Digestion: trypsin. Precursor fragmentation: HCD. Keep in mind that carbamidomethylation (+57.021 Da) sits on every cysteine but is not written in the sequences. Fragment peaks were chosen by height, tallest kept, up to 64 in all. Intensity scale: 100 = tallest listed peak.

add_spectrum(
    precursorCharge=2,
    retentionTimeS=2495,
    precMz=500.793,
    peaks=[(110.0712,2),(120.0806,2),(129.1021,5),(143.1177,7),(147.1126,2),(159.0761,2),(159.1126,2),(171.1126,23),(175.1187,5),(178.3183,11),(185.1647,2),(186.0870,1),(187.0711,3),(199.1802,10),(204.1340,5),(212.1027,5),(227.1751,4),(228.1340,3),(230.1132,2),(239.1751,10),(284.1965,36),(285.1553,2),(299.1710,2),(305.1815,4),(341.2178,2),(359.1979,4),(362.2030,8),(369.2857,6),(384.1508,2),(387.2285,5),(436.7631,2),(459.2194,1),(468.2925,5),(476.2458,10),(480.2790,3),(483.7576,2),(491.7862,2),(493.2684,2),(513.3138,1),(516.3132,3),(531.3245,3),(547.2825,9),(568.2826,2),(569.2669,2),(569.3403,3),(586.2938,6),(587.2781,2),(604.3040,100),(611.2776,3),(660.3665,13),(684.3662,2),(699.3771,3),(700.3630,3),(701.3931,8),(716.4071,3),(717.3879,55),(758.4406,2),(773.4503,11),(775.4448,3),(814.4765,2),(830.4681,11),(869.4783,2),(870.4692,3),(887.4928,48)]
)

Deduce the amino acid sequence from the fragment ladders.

With a charge of 2+, the precursor at m/z 500.793 amounts to 999.571 Da as a neutral molecule.

We read the y series from the C-terminus, starting from water plus a proton (19.018):
y1 147.1126: +128.0948 = K
y2 204.1340: +57.0214 = G
y3 305.1815: +101.0475 = T
y4 362.2030: +57.0215 = G
y5 476.2458: +114.0428 = N
y6 547.2825: +71.0367 = A
y7 604.3040: +57.0215 = G
y8 717.3879: +113.0839 = L/I
y9 830.4681: +113.0802 = L/I
y10 887.4928: +57.0247 = G
Beyond the last y ion, up to the whole peptide (MH+): 113.09 = L/I

b series read N-terminus first; origin at a proton (1.007):
b2 171.1126: +170.1053 = possibly A + V, or G + L/I (order not shown)
b3 284.1965: +113.0839 = L/I

Match: IGLLGANGTGK, calculated mass 999.571 Da. The steps do not tell L from I, so the letters chosen there are not shown by the ladders.

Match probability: 99%
Matched peaks: 147.1126 y1, 204.1340 y2, 305.1815 y3, 362.2030 y4, 476.2458 y5, 547.2825 y6, 604.3040 y7, 717.3879 y8, 359.1979 y8 2+, 830.4681 y9, 887.4928 y10, 171.1126 b2, 284.1965 b3, 129.1021 y1-H2O, 459.2194 y5-NH3, 230.1132 y5-NH3 2+, 586.2938 y7-H2O, 587.2781 y7-NH3, 699.3771 y8-H2O, 700.3630 y8-NH3, 869.4783 y10-H2O, 870.4692 y10-NH3, 143.1177 a2, 491.7862 parent-H2O 2+, 159.0761 int GT, 186.0870 int AN, 199.1802 int LL-CO, 227.1751 int LL, 341.2178 int GLLG